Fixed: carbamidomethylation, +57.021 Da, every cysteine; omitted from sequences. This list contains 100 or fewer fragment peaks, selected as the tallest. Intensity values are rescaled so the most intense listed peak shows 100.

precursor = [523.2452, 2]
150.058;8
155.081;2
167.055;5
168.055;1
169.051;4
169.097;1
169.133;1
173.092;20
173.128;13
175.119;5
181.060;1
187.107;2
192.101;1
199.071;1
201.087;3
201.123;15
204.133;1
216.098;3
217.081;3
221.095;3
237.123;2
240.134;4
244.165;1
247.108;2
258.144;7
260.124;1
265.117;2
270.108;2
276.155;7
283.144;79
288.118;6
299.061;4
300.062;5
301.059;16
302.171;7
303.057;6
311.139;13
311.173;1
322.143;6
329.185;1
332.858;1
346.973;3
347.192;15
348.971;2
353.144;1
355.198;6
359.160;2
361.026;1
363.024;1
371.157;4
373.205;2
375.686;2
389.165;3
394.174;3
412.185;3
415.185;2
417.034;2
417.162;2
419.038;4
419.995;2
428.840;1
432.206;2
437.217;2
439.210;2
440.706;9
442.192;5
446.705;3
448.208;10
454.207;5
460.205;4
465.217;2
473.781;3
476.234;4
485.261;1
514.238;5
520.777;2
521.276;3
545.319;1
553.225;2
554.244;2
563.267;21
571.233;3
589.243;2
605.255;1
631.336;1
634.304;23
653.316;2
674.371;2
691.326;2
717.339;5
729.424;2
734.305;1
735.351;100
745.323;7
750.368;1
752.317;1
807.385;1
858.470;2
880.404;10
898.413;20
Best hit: FYTASEAEK (confidence 99%)
Modifications: none | Formula: C47H68N10O17 | Precursor error: -0.5 ppm | Cleavages seen: 7 of 8
Identified fragments:
- int. TA-18, 155.081
- int. TA, 173.092
- int. SE-18, 199.071
- int. EA, 201.087
- int. SE, 217.081
- int. YT-28, 237.123
- int. YT-18, 247.108
- y2-18, 258.144
- int. TAS, 260.124
- int. YT, 265.117
- int. ASE-18, 270.108
- y2, 276.155
- a2, 283.144
- int. ASE, 288.118
- b2, 311.139
- y3-18, 329.185
- y3, 347.192
- int. TASE, 389.165
- b3-18, 394.174
- b3, 412.185
- int. SEAE, 417.162
- y8-18(2+), 440.706
- b4-18, 465.217
- y4, 476.234
- parent-18(2+), 514.238
- y5, 563.267
- y6, 634.304
- y7-18, 717.339
- y7, 735.351
- b7-18, 752.317
- y8-18, 880.404
- y8, 898.413

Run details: Origin (species): Nicotiana benthamiana. The enzyme used for digestion was trypsin. Instrument: Q Exactive; fragmentation: HCD.